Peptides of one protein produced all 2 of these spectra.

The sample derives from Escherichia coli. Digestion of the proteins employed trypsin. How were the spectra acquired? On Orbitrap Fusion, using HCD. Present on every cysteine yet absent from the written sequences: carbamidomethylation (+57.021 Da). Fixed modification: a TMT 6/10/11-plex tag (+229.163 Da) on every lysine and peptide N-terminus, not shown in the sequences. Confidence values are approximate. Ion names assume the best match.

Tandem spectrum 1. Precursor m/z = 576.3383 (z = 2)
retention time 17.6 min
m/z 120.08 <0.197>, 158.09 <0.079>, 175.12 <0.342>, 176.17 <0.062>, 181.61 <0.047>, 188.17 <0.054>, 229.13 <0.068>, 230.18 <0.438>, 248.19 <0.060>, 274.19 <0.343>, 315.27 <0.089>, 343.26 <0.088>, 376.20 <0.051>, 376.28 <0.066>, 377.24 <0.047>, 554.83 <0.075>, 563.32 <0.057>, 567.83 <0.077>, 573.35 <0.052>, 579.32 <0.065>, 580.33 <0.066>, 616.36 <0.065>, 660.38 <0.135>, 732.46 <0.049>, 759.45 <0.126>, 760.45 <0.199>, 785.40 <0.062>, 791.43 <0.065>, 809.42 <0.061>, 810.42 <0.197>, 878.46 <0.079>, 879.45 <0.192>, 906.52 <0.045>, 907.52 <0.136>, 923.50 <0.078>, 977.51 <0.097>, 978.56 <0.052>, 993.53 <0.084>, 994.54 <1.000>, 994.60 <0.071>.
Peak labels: 175.12 y1, 579.32 y5, 809.42 y7, 343.26 b1, 573.35 b3, 660.38 b4, 759.45 b5, 906.52 b6, 158.09 y1-NH3, 229.13 y2-NH3, 376.20 y3-NH3, 315.27 a1, 567.83 p-NH3^2+, 120.08 F immonium
Peptide: ITESVFAR, 99%

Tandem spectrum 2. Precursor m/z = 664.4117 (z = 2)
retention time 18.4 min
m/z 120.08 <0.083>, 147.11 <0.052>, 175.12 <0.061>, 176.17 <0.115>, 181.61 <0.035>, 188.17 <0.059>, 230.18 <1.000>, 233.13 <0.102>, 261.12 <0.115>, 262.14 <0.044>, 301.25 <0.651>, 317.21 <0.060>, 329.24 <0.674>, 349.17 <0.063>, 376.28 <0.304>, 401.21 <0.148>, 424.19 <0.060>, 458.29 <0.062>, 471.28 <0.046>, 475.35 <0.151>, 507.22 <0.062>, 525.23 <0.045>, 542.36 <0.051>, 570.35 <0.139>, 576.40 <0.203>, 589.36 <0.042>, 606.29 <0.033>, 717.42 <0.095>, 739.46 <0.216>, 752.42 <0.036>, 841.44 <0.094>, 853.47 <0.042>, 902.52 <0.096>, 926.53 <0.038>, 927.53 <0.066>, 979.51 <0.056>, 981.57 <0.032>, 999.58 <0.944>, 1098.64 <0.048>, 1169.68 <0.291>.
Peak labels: 376.28 y1, 475.35 y2, 576.40 y3, 739.46 y4, 902.52 y5, 999.58 y6, 329.24 b1, 589.36 b3, 752.42 b4, 853.47 b5, 981.57 y6-H2O, 301.25 a1
Peptide: VPYYTVK, 99%

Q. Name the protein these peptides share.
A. 6-phosphogluconate dehydrogenase, decarboxylating (gnd, P00350).

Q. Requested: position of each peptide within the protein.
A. VPYYTVK (52-58), ITESVFAR (280-287).

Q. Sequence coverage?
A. 15/468 residues (3%).